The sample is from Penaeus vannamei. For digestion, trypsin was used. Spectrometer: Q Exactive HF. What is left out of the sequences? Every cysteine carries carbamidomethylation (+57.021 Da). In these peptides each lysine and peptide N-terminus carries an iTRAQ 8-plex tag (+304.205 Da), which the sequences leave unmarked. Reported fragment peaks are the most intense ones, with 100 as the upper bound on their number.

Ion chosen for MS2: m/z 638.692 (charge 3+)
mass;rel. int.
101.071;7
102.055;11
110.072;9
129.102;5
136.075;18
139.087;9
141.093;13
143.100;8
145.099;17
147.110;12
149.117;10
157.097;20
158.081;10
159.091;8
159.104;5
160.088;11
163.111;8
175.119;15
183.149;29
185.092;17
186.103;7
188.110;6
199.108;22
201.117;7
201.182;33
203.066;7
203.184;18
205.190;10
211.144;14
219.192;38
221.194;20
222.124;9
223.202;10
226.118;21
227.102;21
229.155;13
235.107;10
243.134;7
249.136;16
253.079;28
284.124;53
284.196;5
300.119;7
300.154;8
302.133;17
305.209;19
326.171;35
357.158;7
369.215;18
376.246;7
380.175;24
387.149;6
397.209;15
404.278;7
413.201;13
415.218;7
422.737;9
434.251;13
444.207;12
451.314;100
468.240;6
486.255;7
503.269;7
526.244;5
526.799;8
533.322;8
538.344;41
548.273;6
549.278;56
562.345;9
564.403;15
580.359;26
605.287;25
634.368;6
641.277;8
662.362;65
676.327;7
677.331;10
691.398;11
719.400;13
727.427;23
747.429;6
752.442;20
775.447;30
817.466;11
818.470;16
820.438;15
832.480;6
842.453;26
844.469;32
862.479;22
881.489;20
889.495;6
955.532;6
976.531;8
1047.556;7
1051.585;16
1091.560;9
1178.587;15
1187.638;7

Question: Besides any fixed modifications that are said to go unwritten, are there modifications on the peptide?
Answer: No modifications to list.

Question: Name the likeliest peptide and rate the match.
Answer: EDLISPLDFEK - near certain

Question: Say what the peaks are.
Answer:
  102.055 E immonium
  305.209 whole tag
  326.171 internal PLD
  413.201 internal SPLD
  434.251 b1
  451.314 y1
  526.799 y6++
  549.278 b2
  562.345 y2-H2O
  580.359 y2
  634.368 a3
  662.362 b3
  727.427 y3
  775.447 b4
  842.453 y4
  844.469 b5-H2O
  862.479 b5
  955.532 y5
  1187.638 b8

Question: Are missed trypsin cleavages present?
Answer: None.

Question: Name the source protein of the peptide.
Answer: 4F2 cell-surface antigen heavy chain (C7M84_018064, A0A3R7PZ26), residues 142 to 152.

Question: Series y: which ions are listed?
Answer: y1, y2, y3, y4, y5 and y6.

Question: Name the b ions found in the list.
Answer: b1, b2, b3, b4, b5 and b8.